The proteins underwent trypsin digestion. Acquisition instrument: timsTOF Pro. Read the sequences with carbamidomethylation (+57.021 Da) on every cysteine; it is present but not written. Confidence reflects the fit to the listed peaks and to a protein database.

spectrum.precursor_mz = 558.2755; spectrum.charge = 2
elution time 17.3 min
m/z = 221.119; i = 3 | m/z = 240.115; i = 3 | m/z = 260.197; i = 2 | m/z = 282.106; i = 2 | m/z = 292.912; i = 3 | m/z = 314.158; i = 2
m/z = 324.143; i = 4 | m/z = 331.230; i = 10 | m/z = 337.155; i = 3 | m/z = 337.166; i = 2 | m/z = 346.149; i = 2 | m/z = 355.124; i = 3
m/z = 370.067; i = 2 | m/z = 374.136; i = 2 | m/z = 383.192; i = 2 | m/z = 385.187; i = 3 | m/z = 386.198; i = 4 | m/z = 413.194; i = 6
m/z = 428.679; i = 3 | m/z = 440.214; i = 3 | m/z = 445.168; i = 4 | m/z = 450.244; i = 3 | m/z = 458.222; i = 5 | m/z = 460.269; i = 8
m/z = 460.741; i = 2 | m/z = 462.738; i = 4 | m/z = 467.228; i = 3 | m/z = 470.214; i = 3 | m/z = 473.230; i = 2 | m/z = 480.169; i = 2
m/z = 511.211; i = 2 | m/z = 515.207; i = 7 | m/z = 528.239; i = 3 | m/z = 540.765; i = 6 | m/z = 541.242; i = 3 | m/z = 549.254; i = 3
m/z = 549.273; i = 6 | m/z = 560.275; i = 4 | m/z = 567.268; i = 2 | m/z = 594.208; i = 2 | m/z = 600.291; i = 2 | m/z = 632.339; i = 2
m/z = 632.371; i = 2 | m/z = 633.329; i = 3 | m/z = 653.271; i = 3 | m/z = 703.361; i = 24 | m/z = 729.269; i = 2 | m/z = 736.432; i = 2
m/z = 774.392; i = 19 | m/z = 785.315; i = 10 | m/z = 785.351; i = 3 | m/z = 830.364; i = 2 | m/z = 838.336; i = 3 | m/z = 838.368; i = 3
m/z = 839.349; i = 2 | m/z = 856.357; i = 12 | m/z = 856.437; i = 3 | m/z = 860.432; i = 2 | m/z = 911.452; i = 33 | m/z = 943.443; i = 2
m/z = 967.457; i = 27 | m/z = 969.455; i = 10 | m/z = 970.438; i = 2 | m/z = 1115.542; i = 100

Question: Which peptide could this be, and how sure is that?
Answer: FGHAAGDEALK
Confidence: almost certain

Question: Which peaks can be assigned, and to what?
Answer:
m/z 260.20: y2
m/z 314.16: a3
m/z 324.14: b3-H2O
m/z 331.23: y3
m/z 413.19: b4
m/z 428.68: b9++
m/z 460.27: y4
m/z 541.24: b6
m/z 549.27: parent-H2O++
m/z 703.36: y7
m/z 774.39: y8
m/z 785.32: b8
m/z 838.34: b9-H2O
m/z 856.36: b9
m/z 911.45: y9
m/z 969.46: b10
m/z 1115.54: parent

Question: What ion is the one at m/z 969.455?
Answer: m/z 969.455 corresponds to b10, i.e. the first 10 residues (FGHAAGDEAL), charge 1+.

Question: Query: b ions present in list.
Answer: b4, b6, b8, b9 and b10.

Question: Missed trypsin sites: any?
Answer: No site was missed.